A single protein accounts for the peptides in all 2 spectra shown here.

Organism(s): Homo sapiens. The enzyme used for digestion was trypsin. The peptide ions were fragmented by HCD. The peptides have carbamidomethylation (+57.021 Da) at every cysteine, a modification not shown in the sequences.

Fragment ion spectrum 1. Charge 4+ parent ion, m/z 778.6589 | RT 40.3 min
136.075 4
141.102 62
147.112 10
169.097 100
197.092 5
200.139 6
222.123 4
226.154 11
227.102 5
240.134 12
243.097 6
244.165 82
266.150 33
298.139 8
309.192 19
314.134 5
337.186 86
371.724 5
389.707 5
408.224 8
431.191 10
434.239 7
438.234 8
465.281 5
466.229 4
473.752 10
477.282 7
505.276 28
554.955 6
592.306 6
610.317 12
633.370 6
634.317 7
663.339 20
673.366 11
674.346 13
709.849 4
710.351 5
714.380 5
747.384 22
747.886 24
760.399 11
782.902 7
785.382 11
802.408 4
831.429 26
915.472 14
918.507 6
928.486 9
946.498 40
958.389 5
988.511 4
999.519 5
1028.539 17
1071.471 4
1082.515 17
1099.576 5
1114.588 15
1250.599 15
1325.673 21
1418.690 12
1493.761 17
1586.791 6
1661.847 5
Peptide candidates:
- (ac)-EAAKPAPAPAPAPAPAPAPAPEAPKEPAFDPK, 99%
Fragment assignments:
141.10: int(PA-CO)
147.11: y1
169.10: int(PA)
200.14: int(AK)
226.15: y2-H2O
227.10: int(PE)
240.13: int(APA)
243.10: b2
244.17: y2
266.15: int(PAP)
298.14: int(APE)
314.13: b3
337.19: int(PAPA)
389.71: b8^2
431.19: int(PAFD)
434.24: int(PAPAP)
438.23: b9^2
466.23: int(PAPEA)
473.75: b10^2
505.28: int(PAPAPA)
592.31: b6-H2O
610.32: b6
663.34: y12^2
674.35: y6
747.38: y14^2
747.89: y14^2+i
760.40: b8-H2O
782.90: y15^2
785.38: y7-H2O
831.43: y16^2
915.47: y18^2
918.51: a10
928.49: b10-H2O
946.50: b10
999.52: y20^2
1028.54: y9
1099.58: y10
1114.59: b12
1325.67: y12
1493.76: y14
1661.85: y16

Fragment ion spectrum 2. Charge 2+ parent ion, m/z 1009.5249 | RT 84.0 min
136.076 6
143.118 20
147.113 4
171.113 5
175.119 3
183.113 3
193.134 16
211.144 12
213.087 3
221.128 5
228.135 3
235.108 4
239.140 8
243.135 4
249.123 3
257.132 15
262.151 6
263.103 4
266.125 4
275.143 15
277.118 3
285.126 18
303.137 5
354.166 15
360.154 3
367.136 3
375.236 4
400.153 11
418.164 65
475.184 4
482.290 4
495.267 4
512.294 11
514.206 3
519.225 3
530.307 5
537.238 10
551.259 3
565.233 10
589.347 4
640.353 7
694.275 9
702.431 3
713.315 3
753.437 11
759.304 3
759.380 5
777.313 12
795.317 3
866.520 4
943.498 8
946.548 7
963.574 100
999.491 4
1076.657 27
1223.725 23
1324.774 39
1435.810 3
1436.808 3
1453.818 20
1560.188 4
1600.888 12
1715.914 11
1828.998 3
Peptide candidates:
- (ac)-M(ox)LDFETFLPILQHISR, 99%
Fragment assignments:
175.12: y1
211.14: int(LP)
221.13: int(TF-CO)
235.11: int(DF-CO)
239.14: b2-CH4SO
249.12: int(TF)
262.15: y2
263.10: int(DF)
266.13: int(QH)
275.14: a2
277.12: int(FE)
285.13: b2-H2O
303.14: b2
354.17: b3-CH4SO
375.24: y3
400.15: b3-H2O
418.16: b3
482.29: y8^2
495.27: y4-NH3
512.29: y4
537.24: a4
565.23: b4
589.35: int(PILQH)
640.35: y5
694.28: b5
702.43: int(PILQHI)
753.44: y6
777.31: b6-H2O
795.32: b6
866.52: y7
946.55: y8-NH3
963.57: y8
1076.66: y9
1223.73: y10
1324.77: y11
1435.81: y12-H2O
1436.81: y12-H2O+i
1453.82: y12
1600.89: y13
1715.91: y14
1829.00: y15

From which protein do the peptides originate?
Myosin light chain 4 (MYL4, P12829).

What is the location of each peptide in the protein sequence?
EAAKPAPAPAPAPAPAPAPAPEAPKEPAFDPK (11-42), MLDFETFLPILQHISR (110-125).

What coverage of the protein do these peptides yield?
Residues covered: 48; residues in the protein: 197; coverage: 24%.